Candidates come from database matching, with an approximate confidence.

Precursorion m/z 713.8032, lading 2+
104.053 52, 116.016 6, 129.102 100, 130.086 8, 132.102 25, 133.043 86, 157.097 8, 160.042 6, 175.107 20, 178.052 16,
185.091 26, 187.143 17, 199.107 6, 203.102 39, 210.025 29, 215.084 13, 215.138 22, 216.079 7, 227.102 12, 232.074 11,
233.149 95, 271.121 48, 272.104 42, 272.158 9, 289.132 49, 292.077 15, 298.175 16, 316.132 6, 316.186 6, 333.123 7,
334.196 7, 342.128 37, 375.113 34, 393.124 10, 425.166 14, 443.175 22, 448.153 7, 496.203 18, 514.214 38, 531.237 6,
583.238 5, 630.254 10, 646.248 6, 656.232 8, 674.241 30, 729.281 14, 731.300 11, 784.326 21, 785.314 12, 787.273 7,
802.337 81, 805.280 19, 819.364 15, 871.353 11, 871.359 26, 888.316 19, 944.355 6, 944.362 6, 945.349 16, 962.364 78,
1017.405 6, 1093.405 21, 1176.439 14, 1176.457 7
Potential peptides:
* C[Carbamidomethyl]KPEDTAC[Carbamidomethyl]MTTL (confidence 99%)
PTMs: carbamidomethylation on C1 and carbamidomethylation on C8
Precursor mass error: -1.4 ppm
Share of listed intensity explained: 69%
Bond coverage: 8 of 11
From protein: Secreted Ly-6/uPAR-related protein 1 (SLURP1, P55000)
Protein's organism: Homo sapiens
Neutral mass: 1425.592 Da
Specificity: one end was not made by the enzyme
Order not fixed by the main ion series: C1-K2, P3-D5
Ions assigned:
- y1 +L, 132.102
- y2 +T, 233.149
- y3 +T, 334.196
- b2 +C[Carbamidomethyl]K, 289.132
- b5 +PED, 630.254
- b6 +T, 731.300
- b7 +A, 802.337
- b8 +C[Carbamidomethyl], 962.364
- b9 +M, 1093.405
- y2-H2O, 215.138
- y3-H2O, 316.186
- b2-H2O, 271.121
- b2-NH3, 272.104
- b7-H2O, 784.326
- b7-NH3, 785.314
- b8-H2O, 944.362
- b8-NH3, 945.349
- a1, 133.043
- int(TT-CO), 175.107
- int(TT-H2O), 185.091
- int(PE-CO), 199.107
- int(TT), 203.102
- int(PE), 227.102
- int(AC[Carbamidomethyl]), 232.074
- int(C[Carbamidomethyl]M), 292.077
- int(TAC[Carbamidomethyl]), 333.123
- int(PED), 342.128
- int(C[Carbamidomethyl]MT-H2O), 375.113
- int(C[Carbamidomethyl]MT), 393.124
- int(PEDT), 443.175
- int(PEDTA), 514.214
- int(PEDTAC[Carbamidomethyl]), 674.241
- immonium M, 104.053

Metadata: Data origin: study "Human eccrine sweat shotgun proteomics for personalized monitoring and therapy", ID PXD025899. Sample origin: Homo sapiens. Sample conditions: material: eccrine sweat; clinical group: healthy. Protein digestion was performed with trypsin. What were the spectra measured on? Q Exactive Plus. The peak lists were processed by MaxQuant, which moves fragments of known charge to their 1+ m/z.